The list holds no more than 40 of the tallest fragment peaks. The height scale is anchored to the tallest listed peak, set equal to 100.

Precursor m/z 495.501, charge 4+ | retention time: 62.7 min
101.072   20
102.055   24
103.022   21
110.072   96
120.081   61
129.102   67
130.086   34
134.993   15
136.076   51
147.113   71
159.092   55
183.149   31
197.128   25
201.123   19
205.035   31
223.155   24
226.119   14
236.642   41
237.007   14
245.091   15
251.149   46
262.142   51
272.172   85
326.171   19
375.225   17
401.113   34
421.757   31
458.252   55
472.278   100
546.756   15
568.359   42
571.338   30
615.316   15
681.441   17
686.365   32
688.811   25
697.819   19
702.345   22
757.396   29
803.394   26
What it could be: {"HLCTNTWVHSTNIPIDK": "fairly confident"}
PTMs: none; Chemical formula: C87H135N25O26S; Calculated monoisotopic mass: 1977.9731 Da; Bond coverage: 7 of 16; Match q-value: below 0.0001; Protein's organism: Mus musculus; Neutral mass: 1977.975 Da
Annotated peaks:
101.072   20 [n/a]
102.055   24 [n/a]
103.022   21 [n/a]
110.072   96 [H immonium]
120.081   61 [n/a]
129.102   67 [y1-H2O]
130.086   34 [y1-NH3]
134.993   15 [n/a]
136.076   51 [n/a]
147.113   71 [y1]
159.092   55 [W immonium]
183.149   31 [n/a]
197.128   25 [n/a]
201.123   19 [n/a]
205.035   31 [n/a]
223.155   24 [a2]
226.119   14 [n/a]
236.642   41 [y4^2]
237.007   14 [n/a]
245.091   15 [n/a]
251.149   46 [b2]
262.142   51 [y2]
272.172   85 [n/a]
326.171   19 [internal PID]
375.225   17 [y3]
401.113   34 [n/a]
421.757   31 [n/a]
458.252   55 [n/a]
472.278   100 [y4]
546.756   15 [b9^2]
568.359   42 [n/a]
571.338   30 [n/a]
615.316   15 [n/a]
681.441   17 [n/a]
686.365   32 [n/a]
688.811   25 [b12-H2O^2]
697.819   19 [b12^2]
702.345   22 [n/a]
757.396   29 [n/a]
803.394   26 [n/a]

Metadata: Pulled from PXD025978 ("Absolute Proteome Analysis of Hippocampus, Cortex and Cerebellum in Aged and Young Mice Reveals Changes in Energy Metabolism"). Organism of origin: Mus musculus. Sample details: strain: C57BL/10J; extract: SDS lysate, MED FASP LysC and trypsin digest. The sample was digested using trypsin. Tandem mass spectra were obtained on Q Exactive HF by means of HCD fragmentation.